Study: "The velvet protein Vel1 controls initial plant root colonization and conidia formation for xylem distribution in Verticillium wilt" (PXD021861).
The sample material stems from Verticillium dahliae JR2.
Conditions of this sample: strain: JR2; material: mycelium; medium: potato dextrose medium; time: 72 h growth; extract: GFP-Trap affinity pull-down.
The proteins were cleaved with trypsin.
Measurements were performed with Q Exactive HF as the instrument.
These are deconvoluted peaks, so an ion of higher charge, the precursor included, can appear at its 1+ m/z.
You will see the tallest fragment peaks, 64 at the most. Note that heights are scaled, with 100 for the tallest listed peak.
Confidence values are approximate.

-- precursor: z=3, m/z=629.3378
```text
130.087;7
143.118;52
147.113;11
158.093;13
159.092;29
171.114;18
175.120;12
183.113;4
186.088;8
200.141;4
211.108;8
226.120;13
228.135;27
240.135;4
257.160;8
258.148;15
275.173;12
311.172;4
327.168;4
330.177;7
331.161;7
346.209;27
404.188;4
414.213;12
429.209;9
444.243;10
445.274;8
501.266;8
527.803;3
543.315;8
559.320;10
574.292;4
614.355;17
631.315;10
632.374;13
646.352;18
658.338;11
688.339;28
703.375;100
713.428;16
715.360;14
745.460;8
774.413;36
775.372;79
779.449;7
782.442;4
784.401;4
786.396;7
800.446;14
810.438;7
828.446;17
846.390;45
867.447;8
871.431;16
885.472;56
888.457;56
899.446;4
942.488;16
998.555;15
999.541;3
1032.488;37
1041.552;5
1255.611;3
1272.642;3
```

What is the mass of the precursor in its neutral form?
In daltons, 1884.992, from (m/z − 1.00728) × 3.

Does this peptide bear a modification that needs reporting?
None to report.

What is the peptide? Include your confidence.
- AVSDKIVDGINAGSNVAQK - confident, 99%

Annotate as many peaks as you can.
147.113  y1
275.173  y2
346.209  y3
445.274  y4
559.320  y5
646.352  y6
703.375  y7
774.413  y8
888.457  y9
1272.642  y13
171.114  b2
258.148  b3
501.266  b5
614.355  b6
713.428  b7
828.446  b8
885.472  b9
998.555  b10
130.087  y1-17
257.160  y2-18
871.431  y9-17
1041.552  y11-17
1255.611  y13-17
240.135  b3-18
810.438  b8-18
867.447  b9-18
143.118  a2
158.093  internal NA-28
186.088  internal NA
200.141  internal IN-28
228.135  internal IN
331.161  internal SDK
444.243  internal SDKI

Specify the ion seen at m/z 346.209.
The ion y3 gives the peak at m/z 346.209; it corresponds to the last 3 residues (AQK), charge 1+.